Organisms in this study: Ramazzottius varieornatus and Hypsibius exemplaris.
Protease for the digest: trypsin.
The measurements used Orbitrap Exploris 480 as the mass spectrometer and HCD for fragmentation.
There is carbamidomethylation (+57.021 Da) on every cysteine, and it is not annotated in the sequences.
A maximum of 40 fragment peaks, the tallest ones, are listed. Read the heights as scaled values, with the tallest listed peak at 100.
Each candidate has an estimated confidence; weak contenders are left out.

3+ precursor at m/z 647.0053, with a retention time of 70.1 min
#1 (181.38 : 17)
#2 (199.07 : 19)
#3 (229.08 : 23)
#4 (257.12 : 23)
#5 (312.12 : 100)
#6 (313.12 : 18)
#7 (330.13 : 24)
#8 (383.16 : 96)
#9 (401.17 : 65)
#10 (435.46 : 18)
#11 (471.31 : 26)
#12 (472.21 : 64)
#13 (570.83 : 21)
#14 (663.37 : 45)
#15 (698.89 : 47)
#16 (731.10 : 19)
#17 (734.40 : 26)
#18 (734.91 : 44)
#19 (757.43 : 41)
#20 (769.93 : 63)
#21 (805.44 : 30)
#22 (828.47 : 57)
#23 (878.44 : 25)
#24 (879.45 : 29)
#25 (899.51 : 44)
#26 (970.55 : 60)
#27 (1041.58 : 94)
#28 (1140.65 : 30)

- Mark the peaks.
  229.08 [b2] | 257.12 [AGQ internal] | 312.12 [b3-H2O] | 330.13 [b3] | 383.16 [b4-H2O] | 401.17 [b4] | 471.31 [y4] | 472.21 [b5] | 570.83 [y12^2+] | 663.37 [y14^2+] | 698.89 [y15^2+] | 734.40 [y16^2+] | 734.91 [y16^2+ iso1] | 757.43 [y7] | 769.93 [y17^2+] | 805.44 [y18^2+] | 828.47 [y8] | 899.51 [y9] | 970.55 [y10] | 1041.58 [y11] | 1140.65 [y12]

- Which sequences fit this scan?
  (ac)-ADTAAAAGQVAAAANATPAKR (prob. 99%)